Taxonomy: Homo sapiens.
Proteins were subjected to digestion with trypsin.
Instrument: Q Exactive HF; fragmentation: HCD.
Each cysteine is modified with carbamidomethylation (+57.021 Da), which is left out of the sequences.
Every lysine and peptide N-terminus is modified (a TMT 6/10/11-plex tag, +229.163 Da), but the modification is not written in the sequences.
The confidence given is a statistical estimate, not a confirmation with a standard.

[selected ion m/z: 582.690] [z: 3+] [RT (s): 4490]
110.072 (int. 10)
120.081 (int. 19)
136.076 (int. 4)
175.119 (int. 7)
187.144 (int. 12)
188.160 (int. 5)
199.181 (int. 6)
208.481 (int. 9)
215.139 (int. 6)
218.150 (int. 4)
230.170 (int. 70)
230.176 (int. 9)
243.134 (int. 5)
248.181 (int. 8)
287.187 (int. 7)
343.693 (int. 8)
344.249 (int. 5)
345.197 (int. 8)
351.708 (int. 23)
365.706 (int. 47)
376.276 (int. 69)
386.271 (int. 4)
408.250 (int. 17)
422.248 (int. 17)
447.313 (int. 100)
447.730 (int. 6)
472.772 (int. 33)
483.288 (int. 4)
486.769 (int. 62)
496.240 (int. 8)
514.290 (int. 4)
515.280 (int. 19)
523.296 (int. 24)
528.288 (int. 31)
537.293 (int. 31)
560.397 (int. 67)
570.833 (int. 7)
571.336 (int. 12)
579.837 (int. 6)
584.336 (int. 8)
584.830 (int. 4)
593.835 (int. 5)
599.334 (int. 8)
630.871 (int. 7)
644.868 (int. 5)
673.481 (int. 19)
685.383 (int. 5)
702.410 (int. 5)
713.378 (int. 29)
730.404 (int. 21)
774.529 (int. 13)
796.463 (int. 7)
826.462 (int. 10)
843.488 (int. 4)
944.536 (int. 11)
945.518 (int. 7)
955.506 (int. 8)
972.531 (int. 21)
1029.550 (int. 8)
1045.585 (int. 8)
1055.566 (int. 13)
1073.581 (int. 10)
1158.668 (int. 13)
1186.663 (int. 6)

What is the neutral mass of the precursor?
By the relation M = (m/z − 1.00728) × 3, M is 1745.048 Da.

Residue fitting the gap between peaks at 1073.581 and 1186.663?
Delta = 113.082; match: leucine or isoleucine (L/I) (residue mass 113.084).

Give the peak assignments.
- 376.276: y1+ +K
- 447.313: y2+ +A
- 560.397: y3+ +L
- 673.481: y4+ +L
- 774.529: y5+ +T
- 386.271: b1+ +R
- 730.404: b4+ +NTE
- 365.706: b4++
- 843.488: b5+ +L
- 422.248: b5++
- 972.531: b6+ +E
- 486.769: b6++
- 1073.581: b7+ +T
- 537.293: b7++
- 1186.663: b8+ +L
- 593.835: b8++
- 483.288: b2-NH3+
- 584.336: b3-NH3+
- 713.378: b4-NH3+
- 826.462: b5-NH3+
- 955.506: b6-NH3+
- 1055.566: b7-H2O+
- 528.288: b7-H2O++
- 584.830: b8-H2O++
- 702.410: a4+
- 944.536: a6+
- 1045.585: a7+
- 1158.668: a8+
- 187.144: int(TL-CO)
- 215.139: int(TL)
- 243.134: int(EL)
- 230.170: intact tag

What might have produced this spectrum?
* RNTELETLLAK | confident, 99%